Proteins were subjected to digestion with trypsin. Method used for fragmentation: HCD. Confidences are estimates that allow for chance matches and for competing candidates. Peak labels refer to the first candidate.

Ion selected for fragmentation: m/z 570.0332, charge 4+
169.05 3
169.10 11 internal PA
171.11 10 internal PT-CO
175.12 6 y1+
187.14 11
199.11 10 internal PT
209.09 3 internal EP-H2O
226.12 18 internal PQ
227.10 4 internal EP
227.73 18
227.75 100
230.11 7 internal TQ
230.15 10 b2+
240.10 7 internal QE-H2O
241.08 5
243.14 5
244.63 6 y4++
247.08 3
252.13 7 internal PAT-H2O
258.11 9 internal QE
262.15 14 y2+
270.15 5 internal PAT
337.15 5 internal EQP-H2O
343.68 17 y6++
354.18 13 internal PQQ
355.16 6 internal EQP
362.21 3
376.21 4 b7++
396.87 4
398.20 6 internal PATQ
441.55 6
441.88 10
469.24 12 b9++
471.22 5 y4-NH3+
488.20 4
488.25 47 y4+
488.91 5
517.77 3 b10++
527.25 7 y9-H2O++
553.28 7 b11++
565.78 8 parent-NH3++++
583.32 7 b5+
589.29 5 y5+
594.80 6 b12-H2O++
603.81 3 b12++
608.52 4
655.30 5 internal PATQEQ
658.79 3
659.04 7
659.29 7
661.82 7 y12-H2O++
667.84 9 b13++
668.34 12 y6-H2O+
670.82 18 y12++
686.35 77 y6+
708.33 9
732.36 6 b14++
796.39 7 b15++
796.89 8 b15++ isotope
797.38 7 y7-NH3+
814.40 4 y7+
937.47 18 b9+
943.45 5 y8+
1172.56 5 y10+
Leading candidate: TKPQQPAGEPATQEQPTPESR
Confidence: 99%
Modified residues: none; Share of listed intensity explained: 70%; Bond coverage: 14 of 20; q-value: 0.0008; Order taken from the database: T1-K2, P3-Q5, P6-A7, G8-E9, P18-E19